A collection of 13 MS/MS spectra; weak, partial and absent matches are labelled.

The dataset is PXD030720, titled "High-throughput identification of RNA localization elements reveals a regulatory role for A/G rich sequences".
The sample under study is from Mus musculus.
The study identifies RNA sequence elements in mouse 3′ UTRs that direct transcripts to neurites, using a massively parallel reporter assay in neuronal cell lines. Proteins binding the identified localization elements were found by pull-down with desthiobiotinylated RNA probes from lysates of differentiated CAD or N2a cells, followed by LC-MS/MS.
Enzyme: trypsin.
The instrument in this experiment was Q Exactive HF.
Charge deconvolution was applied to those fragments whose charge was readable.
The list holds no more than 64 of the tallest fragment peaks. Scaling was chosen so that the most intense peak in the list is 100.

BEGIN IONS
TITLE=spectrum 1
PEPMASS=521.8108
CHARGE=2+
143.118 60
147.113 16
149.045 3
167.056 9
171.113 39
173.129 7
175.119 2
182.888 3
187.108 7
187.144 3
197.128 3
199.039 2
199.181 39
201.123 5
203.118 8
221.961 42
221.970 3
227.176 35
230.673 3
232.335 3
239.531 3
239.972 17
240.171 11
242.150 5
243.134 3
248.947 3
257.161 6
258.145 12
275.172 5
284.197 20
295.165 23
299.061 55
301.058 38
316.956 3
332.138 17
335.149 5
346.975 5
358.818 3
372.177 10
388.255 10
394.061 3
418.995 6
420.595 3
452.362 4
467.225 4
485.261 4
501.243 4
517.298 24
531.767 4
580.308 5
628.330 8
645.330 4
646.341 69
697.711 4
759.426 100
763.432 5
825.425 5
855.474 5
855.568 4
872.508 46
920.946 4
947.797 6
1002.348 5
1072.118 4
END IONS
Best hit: GLLLEELQK
Probability correct: 99%
Next best: none in contention
Calculated monoisotopic mass: 1041.6070 Da
Error: +0.0 ppm
Fragment annotation: a2+ at 143.12 | y1+ at 147.11 | b2+ at 171.11 | internal-LL-CO at 199.18 | internal-LL at 227.18 | internal-LQ at 242.15 | internal-LE at 243.13 | y2-H2O+ at 257.16 | y2-NH3+ at 258.15 | y2+ at 275.17 | b3+ at 284.20 | internal-LEE at 372.18 | y3+ at 388.26 | internal-LLEE at 485.26 | y4+ at 517.30 | y5-H2O+ at 628.33 | y5+ at 646.34 | y6+ at 759.43 | y7-NH3+ at 855.47 | y7+ at 872.51

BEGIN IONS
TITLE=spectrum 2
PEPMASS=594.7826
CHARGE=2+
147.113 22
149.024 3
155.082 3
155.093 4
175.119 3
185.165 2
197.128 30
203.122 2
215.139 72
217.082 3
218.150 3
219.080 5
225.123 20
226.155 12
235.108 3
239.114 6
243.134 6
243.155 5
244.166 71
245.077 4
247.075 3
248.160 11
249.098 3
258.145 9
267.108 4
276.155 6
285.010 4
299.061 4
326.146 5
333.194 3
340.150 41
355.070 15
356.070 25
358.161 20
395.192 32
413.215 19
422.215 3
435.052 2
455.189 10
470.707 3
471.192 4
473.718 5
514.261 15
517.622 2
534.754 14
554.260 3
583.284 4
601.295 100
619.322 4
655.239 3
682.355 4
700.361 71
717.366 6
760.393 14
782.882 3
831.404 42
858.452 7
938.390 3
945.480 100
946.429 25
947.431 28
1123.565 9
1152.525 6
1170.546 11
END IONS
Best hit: ELDMVSTHEK
Probability correct: 99%
Next best: none in contention
Calculated monoisotopic mass: 1187.5492 Da
Error: +1.2 ppm
Fragment annotation: y1+ at 147.11 | a2+ at 215.14 | internal-DM-CO at 219.08 | b2-H2O+ at 225.12 | internal-TH at 239.11 | b2+ at 243.13 | internal-DM at 247.08 | internal-HE-H2O at 249.10 | y2-H2O+ at 258.15 | internal-HE at 267.11 | y2+ at 276.16 | internal-STH at 326.15 | b3-H2O+ at 340.15 | b3+ at 358.16 | y3+ at 413.22 | internal-STHE at 455.19 | b4-H2O+ at 471.19 | y8++ at 473.72 | y4+ at 514.26 | y5-H2O+ at 583.28 | y5+ at 601.30 | y6-H2O+ at 682.36 | y6+ at 700.36 | y7+ at 831.40 | y8+ at 946.43 | y8+ 13C at 947.43

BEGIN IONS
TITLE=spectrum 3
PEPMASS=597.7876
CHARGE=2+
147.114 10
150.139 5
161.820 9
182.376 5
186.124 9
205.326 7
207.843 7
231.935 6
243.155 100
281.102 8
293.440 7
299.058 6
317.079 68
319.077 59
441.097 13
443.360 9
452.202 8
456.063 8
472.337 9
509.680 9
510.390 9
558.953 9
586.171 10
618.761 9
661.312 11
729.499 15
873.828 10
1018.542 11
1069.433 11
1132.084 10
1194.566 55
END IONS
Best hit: GKEDSSTPVM[+15.9949]K
Probability correct: 60%
Next best: none in contention
Fragment annotation: y1+ at 147.11 | b2+ at 186.12 | y6-NH3+ at 661.31 | prec+ at 1194.57

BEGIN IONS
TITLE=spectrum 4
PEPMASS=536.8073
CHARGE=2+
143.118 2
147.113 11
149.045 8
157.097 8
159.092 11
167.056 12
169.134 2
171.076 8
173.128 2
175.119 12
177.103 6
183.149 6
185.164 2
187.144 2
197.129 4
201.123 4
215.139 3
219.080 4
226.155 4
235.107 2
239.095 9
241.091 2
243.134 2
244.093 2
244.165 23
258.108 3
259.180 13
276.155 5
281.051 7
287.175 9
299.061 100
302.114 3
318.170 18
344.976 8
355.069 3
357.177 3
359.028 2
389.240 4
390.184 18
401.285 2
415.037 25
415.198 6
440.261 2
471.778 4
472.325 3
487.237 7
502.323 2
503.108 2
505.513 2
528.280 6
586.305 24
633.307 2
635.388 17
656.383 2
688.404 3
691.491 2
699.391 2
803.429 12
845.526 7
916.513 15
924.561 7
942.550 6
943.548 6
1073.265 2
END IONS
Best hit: GVLDWLIEK
Probability correct: 90%
Next best: none in contention
Calculated monoisotopic mass: 1071.5964 Da
Error: +3.4 ppm
Fragment annotation: y1+ at 147.11 | b2+ at 157.10 | imm. W at 159.09 | y2+ at 276.16 | y3+ at 389.24 | y4+ at 502.32 | y5+ at 688.40 | y6+ at 803.43 | y7+ at 916.51

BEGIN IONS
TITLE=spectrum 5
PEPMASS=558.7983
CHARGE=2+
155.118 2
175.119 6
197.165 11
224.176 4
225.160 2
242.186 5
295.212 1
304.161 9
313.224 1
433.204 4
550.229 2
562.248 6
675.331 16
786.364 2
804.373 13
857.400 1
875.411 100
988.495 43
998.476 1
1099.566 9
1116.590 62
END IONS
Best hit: KIAELEEER
Probability correct: 99%
Next best: none in contention
Calculated monoisotopic mass: 1115.5823 Da
Error: -0.2 ppm
Fragment annotation: y1+ at 175.12 | b2-H2O+ at 224.18 | b2-NH3+ at 225.16 | b2+ at 242.19 | b3-H2O+ at 295.21 | y2+ at 304.16 | b3+ at 313.22 | y3+ at 433.20 | y4+ at 562.25 | y5+ at 675.33 | y6-H2O+ at 786.36 | y6+ at 804.37 | y7-H2O+ at 857.40 | y7+ at 875.41 | y8+ at 988.50 | prec+ at 1116.59

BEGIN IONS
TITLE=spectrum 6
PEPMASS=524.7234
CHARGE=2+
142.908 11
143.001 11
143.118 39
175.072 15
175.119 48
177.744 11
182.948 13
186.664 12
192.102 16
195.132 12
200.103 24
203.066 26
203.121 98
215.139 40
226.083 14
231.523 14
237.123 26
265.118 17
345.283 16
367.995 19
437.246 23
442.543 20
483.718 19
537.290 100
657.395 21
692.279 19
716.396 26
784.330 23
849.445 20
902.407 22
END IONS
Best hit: YTEM[+15.9949]DFAR
Probability correct: 90%
Next best: none in contention
Calculated monoisotopic mass: 1047.4331 Da
Error: -0.9 ppm
Fragment annotation: y1+ at 175.12 | a2+ at 237.12 | b2+ at 265.12 | y6+ at 784.33

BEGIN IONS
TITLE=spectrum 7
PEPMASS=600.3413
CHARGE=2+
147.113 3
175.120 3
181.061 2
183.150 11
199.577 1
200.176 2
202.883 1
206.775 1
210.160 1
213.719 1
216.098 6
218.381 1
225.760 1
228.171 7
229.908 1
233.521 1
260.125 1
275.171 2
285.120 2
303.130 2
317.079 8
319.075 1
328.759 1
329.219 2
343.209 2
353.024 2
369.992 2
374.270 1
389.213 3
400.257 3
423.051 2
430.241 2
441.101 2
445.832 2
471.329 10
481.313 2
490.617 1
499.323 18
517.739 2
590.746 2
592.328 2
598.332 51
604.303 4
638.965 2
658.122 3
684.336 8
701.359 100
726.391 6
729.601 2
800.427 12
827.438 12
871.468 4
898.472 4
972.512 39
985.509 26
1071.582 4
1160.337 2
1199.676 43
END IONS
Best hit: KVTAVPSQNQK
Probability correct: 99%
Next best: none in contention
Calculated monoisotopic mass: 1198.6670 Da
Error: +0.9 ppm
Fragment annotation: y1+ at 147.11 | a2+ at 200.18 | b2-H2O+ at 210.16 | internal-SQ at 216.10 | b2+ at 228.17 | y2+ at 275.17 | b3+ at 329.22 | y3+ at 389.21 | b4+ at 400.26 | a5+ at 471.33 | b5-H2O+ at 481.31 | b5+ at 499.32 | y5+ at 604.30 | y6-NH3+ at 684.34 | y6+ at 701.36 | y7+ at 800.43 | y8+ at 871.47 | y9+ at 972.51 | y10+ at 1071.58 | prec+ at 1199.68

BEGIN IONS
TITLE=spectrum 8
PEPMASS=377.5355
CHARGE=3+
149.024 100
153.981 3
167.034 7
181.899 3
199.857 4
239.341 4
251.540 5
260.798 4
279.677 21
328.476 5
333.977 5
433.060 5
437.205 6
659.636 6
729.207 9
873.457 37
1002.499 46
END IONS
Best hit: KEAEDNLRR
Probability correct: 90%
Next best: none in contention
Calculated monoisotopic mass: 1129.5840 Da
Error: +0.6 ppm
Fragment annotation: y4++ at 279.68 | y7+ at 873.46 | y8+ at 1002.50

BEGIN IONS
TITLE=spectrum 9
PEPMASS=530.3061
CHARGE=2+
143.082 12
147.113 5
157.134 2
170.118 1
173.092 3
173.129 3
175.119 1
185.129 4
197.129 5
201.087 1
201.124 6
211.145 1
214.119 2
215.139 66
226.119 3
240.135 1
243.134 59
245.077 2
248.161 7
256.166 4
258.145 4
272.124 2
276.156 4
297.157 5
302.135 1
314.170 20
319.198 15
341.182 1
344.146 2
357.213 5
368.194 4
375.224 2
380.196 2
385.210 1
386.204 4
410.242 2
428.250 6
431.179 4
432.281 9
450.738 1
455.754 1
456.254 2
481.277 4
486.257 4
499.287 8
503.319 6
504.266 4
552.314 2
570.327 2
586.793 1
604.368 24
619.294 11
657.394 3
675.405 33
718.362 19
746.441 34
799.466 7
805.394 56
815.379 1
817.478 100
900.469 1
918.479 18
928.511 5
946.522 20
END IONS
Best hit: LEAAATALATK
Probability correct: 99%
Next best: none in contention
Calculated monoisotopic mass: 1058.5972 Da
Error: +0.4 ppm
Fragment annotation: internal-AA at 143.08 | y1+ at 147.11 | internal-AL-CO at 157.13 | internal-AT at 173.09 | internal-AL at 185.13 | internal-EA at 201.09 | internal-AAA at 214.12 | a2+ at 215.14 | b2+ at 243.13 | y2+ at 248.16 | internal-ALA at 256.17 | internal-EAA at 272.12 | b3+ at 314.17 | y3+ at 319.20 | a4+ at 357.21 | b4+ at 385.21 | y4+ at 432.28 | y5+ at 503.32 | y6+ at 604.37 | y7-H2O+ at 657.39 | y7+ at 675.41 | y8+ at 746.44 | y9-H2O+ at 799.47 | y9+ at 817.48 | y10-H2O+ at 928.51 | y10+ at 946.52

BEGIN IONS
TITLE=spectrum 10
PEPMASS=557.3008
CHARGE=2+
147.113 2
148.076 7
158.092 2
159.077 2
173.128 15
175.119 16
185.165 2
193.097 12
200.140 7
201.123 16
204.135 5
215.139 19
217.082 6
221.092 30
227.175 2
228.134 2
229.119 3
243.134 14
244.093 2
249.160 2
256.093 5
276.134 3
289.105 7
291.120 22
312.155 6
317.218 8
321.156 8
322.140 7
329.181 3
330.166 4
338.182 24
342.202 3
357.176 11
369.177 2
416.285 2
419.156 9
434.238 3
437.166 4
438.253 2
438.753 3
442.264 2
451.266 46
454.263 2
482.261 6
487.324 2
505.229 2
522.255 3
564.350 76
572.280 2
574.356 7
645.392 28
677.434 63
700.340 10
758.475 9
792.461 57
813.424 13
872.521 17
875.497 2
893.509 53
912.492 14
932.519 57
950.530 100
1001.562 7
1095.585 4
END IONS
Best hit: YGTDLLLYR
Probability correct: 99%
Next best: none in contention
Calculated monoisotopic mass: 1112.5866 Da
Error: +0.4 ppm
Fragment annotation: y1-NH3+ at 158.09 | internal-GT at 159.08 | y1+ at 175.12 | a2+ at 193.10 | internal-DL-CO at 201.12 | internal-TD at 217.08 | b2+ at 221.09 | internal-LL at 227.18 | internal-DL at 229.12 | internal-TDL-H2O at 312.16 | y2-NH3+ at 321.16 | b3+ at 322.14 | internal-TDL at 330.17 | y2+ at 338.18 | internal-DLL at 342.20 | b4-H2O+ at 419.16 | y3-NH3+ at 434.24 | b4+ at 437.17 | y7-H2O++ at 438.25 | y3+ at 451.27 | y4+ at 564.35 | y5+ at 677.43 | y6+ at 792.46 | y7-H2O+ at 875.50 | y7+ at 893.51 | y8-H2O+ at 932.52 | y8+ at 950.53

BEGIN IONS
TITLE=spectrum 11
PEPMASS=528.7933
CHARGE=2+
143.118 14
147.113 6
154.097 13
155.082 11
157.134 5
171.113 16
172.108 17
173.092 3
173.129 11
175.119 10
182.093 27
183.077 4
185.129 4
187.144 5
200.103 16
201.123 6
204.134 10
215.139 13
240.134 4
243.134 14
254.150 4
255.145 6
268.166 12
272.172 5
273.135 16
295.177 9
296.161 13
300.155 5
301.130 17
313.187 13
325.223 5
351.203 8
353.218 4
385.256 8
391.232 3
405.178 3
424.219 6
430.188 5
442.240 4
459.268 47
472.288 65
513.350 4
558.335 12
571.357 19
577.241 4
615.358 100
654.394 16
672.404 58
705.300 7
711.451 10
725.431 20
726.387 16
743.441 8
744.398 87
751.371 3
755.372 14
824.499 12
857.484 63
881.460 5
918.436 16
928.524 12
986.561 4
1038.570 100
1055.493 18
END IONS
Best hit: QAIEGVGNLR
Probability correct: 99%
Next best: none in contention
Calculated monoisotopic mass: 1055.5724 Da
Error: -0.3 ppm
Fragment annotation: internal-AI-CO at 157.13 | a2+ at 172.11 | y1+ at 175.12 | b2-H2O+ at 182.09 | b2-NH3+ at 183.08 | internal-AI at 185.13 | b2+ at 200.10 | internal-IE-CO at 215.14 | internal-IE at 243.13 | b3-H2O+ at 295.18 | b3-NH3+ at 296.16 | internal-IEG at 300.16 | b3+ at 313.19 | b4-H2O+ at 424.22 | y4-NH3+ at 442.24 | y4+ at 459.27 | y5+ at 558.34 | y6+ at 615.36 | y7-H2O+ at 726.39 | y7+ at 744.40 | b8-H2O+ at 751.37 | y8+ at 857.48 | y9+ at 928.52

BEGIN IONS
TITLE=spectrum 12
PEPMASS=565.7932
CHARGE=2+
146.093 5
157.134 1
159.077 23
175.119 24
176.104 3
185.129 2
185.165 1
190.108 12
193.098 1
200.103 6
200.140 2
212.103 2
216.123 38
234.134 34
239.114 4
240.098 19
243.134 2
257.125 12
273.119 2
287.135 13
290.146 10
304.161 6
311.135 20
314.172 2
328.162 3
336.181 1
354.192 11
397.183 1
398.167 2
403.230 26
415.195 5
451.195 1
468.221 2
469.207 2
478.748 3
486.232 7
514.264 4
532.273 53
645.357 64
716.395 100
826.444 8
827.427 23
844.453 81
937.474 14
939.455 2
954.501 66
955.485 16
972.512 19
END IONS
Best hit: SAQQALELDR
Probability correct: 99%
Next best: none in contention
Calculated monoisotopic mass: 1129.5728 Da
Error: -0.8 ppm
Fragment annotation: internal-AL-CO at 157.13 | b2+ at 159.08 | y1+ at 175.12 | internal-AL at 185.13 | internal-AQ at 200.10 | internal-LE at 243.13 | internal-QQ at 257.13 | y2-NH3+ at 273.12 | b3+ at 287.14 | y2+ at 290.15 | internal-ALE at 314.17 | internal-AQQ at 328.16 | b4-H2O+ at 397.18 | b4-NH3+ at 398.17 | y3+ at 403.23 | b4+ at 415.20 | b5-H2O+ at 468.22 | b5-NH3+ at 469.21 | b5+ at 486.23 | y4-H2O+ at 514.26 | y4+ at 532.27 | y5+ at 645.36 | y6+ at 716.40 | y7-H2O+ at 826.44 | y7-NH3+ at 827.43 | y7+ at 844.45 | y8-H2O+ at 954.50 | y8-NH3+ at 955.49 | y8+ at 972.51

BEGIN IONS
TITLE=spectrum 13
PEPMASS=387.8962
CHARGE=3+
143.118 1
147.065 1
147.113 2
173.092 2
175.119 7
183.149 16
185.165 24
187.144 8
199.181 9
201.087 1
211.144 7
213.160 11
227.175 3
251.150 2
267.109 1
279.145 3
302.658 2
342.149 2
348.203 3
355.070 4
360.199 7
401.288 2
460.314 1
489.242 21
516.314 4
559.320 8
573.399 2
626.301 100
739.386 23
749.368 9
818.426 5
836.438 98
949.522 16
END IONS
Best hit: VLIPIHEANR
Probability correct: 99%
Next best: none in contention
Calculated monoisotopic mass: 1160.6666 Da
Error: +0.2 ppm
Fragment annotation: internal-EA-CO at 173.09 | y1+ at 175.12 | internal-IP-CO at 183.15 | a2+ at 185.17 | internal-LI-CO at 199.18 | internal-EA at 201.09 | internal-IP at 211.14 | b2+ at 213.16 | internal-LI at 227.18 | internal-IH at 251.15 | internal-HE at 267.11 | internal-PIH at 348.20 | y3+ at 360.20 | y4+ at 489.24 | y5+ at 626.30 | y6+ at 739.39 | y7-H2O+ at 818.43 | y7+ at 836.44 | y8+ at 949.52